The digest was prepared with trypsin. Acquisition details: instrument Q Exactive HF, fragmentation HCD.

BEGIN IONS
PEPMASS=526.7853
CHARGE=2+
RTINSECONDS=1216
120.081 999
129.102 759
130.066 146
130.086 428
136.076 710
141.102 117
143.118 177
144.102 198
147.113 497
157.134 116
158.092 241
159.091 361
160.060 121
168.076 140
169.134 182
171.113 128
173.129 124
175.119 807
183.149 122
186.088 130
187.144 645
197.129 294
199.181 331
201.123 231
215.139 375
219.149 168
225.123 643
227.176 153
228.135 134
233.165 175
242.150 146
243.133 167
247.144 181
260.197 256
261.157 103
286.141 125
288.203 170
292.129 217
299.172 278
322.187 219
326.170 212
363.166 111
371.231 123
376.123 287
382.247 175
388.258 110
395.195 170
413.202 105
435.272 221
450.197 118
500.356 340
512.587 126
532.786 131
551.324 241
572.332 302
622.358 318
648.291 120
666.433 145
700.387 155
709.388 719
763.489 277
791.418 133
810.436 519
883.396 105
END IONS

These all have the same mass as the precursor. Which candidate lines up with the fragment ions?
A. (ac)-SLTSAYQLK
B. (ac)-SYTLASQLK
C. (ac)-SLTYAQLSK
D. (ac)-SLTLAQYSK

Answer: A
b and y ions matched: 8 for A, 3 for B, 4 for C and 4 for D.

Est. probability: 99%
Peak labels:
  129.10 y(1)-H2O
  130.09 y(1)-NH3
  136.08 Y immonium
  147.11 y(1)
  215.14 a(2)
  225.12 b(2)-H2O
  243.13 b(2)
  260.20 y(2)
  326.17 b(3)-H2O
  363.17 internal AYQ
  371.23 y(3)-NH3
  388.26 y(3)
  413.20 b(4)-H2O
  450.20 internal SAYQ
  551.32 y(4)
  622.36 y(5)
  709.39 y(6)
  810.44 y(7)